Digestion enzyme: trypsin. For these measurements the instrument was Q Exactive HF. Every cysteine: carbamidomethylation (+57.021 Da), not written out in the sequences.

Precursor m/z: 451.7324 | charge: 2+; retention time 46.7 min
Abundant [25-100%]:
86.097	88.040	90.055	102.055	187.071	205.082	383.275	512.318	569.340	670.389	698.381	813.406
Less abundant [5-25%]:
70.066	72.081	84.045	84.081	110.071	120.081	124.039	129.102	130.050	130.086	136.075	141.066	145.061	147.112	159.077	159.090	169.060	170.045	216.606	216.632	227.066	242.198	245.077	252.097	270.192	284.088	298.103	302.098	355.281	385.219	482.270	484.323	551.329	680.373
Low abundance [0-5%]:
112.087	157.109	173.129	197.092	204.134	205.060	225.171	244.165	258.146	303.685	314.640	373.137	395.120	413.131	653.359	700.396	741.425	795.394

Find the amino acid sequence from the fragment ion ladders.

Taking the precursor at m/z 451.7324 with its charge of 2+, we get a neutral mass of 901.450 Da.

The b-ion series, read from the N-terminus, with a start of 1.007 (one proton):
b2 270.192: +269.185 = a gap consistent with L/I + R
b3 383.275: +113.083 = L/I
b4 512.318: +129.043 = E
b5 569.340: +57.022 = G
b6 698.381: +129.041 = E
b7 813.406: +115.025 = D
From the last b ion up to MH+ less water: 71.04 = A

These singly charged ions give only part of the sequence: [269.185]LEGEDA. Each L may be isoleucine.

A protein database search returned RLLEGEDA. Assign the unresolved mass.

RL weighs 269.185, for the gap of 269.185.
Peptide mass: 901.451 Da (calculated).

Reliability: 99%
Identified fragments:
ion	m/z
imm. E-H2O	84.045
imm. L/I	86.097
imm. D	88.040
y1	90.055
imm. E	102.055
imm. R-NH3	112.087
y2-H2O	187.071
y2	205.082
int(ED-H2O)	227.066
a2	242.198
int(ED)	245.077
b2	270.192
int(GED-H2O)	284.088
int(GED)	302.098
a3	355.281
y4-H2O	373.137
b3	383.275
a4	484.323
b4	512.318
b5-H2O	551.329
b5	569.340
a6	670.389
b6-H2O	680.373
b6	698.381
b7-H2O	795.394
b7	813.406